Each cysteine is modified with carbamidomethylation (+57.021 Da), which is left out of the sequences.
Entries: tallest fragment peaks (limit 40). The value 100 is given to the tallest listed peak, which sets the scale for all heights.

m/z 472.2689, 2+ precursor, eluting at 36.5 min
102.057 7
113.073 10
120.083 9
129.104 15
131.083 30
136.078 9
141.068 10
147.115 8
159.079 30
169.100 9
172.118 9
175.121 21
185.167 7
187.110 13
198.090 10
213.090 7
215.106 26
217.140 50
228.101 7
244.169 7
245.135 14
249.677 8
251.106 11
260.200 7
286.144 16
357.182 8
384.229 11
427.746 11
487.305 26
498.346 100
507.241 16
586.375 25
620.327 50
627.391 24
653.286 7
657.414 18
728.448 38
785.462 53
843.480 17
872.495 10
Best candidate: ASGTEPLLR, almost certain
Elemental formula: C40H70N12O14; Precursor error: +10.4 ppm; Share of listed intensity explained: 43%; Cleavages seen: 5 of 8; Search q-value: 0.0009; Protein: Phosphoglucosamine mutase (glmM, A0AAW9JVI3); Residues: 414-422; Protein's organism: Carnobacterium maltaromaticum; Precursor neutral mass: 942.523 Da
Fragment matches: [(498.35, "y4"), (785.46, "y7"), (131.08, "a2"), (159.08, "b2"), (627.39, "y5"), (175.12, "y1"), (427.75, "y8-H2O(2+)"), (384.23, "y7-H2O(2+)"), (141.07, "b2-H2O"), (872.50, "y8"), (198.09, "b3-H2O"), (249.68, "y4(2+)"), (102.06, "Imm-E")]
Further peaks fit a co-eluting peptide: VDAAVVNVR [z=2] - b2 215.11, b3 286.14, b4 357.18, y4 487.31, y5 586.38, y6 657.41, y7 728.45, y8 843.48

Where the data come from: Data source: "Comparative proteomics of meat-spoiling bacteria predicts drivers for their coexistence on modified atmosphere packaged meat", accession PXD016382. The sample: material: bacterial cells; medium: meat simulation medium; time: exponential growth phase. Enzymatic digestion was performed using trypsin. The measurements used Q Exactive HF-X as the mass spectrometer and HCD for fragmentation.